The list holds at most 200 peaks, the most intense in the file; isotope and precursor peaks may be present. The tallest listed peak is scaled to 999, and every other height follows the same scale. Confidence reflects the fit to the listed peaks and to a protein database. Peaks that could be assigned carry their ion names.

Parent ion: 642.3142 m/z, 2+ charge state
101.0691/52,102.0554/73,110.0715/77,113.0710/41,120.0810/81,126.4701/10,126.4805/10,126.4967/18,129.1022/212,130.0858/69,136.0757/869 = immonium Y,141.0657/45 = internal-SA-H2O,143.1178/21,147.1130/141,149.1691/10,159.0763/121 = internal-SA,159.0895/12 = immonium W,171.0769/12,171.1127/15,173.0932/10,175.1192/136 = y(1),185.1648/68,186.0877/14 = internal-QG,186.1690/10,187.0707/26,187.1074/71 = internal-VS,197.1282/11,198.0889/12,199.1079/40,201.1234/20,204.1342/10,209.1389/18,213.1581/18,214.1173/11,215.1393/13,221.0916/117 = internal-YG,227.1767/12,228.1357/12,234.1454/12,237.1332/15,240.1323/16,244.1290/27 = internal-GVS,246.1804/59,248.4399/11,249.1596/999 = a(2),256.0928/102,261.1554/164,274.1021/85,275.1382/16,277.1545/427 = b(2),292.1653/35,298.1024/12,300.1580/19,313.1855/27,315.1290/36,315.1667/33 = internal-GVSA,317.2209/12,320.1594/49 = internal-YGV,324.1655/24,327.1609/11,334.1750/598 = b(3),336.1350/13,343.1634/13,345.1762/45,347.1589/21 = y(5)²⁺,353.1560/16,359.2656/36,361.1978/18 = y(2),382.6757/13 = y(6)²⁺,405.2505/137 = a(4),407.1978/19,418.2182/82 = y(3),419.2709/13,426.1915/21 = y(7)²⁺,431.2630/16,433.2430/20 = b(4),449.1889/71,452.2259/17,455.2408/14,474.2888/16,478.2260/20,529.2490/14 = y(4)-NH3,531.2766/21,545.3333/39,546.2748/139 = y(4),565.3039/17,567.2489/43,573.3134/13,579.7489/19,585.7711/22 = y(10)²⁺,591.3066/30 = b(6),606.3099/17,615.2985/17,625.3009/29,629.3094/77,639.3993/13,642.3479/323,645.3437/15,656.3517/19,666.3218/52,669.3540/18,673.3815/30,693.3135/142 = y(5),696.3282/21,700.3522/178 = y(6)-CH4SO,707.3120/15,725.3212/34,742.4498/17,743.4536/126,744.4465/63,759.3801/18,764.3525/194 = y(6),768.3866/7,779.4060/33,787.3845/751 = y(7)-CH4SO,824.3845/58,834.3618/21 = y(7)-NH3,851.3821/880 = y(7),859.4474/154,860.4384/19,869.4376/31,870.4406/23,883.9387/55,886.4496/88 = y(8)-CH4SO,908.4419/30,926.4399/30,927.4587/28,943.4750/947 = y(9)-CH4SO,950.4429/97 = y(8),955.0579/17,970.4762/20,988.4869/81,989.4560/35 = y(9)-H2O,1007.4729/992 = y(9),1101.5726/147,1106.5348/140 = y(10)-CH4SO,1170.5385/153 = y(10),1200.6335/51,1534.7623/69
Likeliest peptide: IYGVSAM(ox)QGWR 0.99
Modified residues: oxidation on M7
Formula: C57H86N16O16S
Calculated monoisotopic mass: 1282.6128 Da
Error: +0.8 ppm
Matched intensity: 68%
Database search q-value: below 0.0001
Source protein: Protein phosphatase 2C homolog 2 (SMACR_06516, A0A8S8ZGC1)
Position in protein: 23-33
Order not shown by the fragments: none

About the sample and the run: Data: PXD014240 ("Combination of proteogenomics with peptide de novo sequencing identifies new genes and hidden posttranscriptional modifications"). Sample: Sordaria macrospora. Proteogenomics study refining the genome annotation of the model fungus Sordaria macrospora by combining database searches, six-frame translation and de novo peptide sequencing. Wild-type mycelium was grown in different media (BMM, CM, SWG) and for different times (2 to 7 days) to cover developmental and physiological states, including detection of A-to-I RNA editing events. Recorded for this sample: strain: R19027 (wild type); genotype: wild type; genome: PRJNA391581; material: mycelium; time: 7 days; medium: BMM liquid medium; method: trypsin digestion, pH 8. The protease here was trypsin.